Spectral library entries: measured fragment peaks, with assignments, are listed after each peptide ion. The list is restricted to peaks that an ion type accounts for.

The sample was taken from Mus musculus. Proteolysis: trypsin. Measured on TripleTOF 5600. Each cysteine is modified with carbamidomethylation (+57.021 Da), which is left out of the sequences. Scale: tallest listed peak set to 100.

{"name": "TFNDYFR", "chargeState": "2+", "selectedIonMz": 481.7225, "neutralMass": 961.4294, "mz": [120.081,136.078,158.094,175.121,221.128,249.125,305.161,322.184,468.224,485.259,600.272,697.289,714.316,844.346,861.397], "y": [42,25,12,15,100,5,20,10,9,32,17,12,69,4,10], "annotation": ["imm F","imm Y","y1-NH3","y1","a2","b2","y2-NH3","y2","y3-NH3","y3","y4","y5-NH3","y5","y6-NH3","y6"]}
Confidence: 99%

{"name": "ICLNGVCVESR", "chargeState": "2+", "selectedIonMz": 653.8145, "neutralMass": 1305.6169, "mz": [175.119,246.130,262.150,274.121,317.138,490.261,633.274,650.293,806.383,903.408,920.430,1033.523], "y": [25,30,28,55,20,40,20,27,71,25,100,60], "annotation": ["y1","a2","y2","b2","y5-NH3^2","y4","y5-NH3","y5","y7","y8-NH3","y8","y9"]}
Confidence: 99%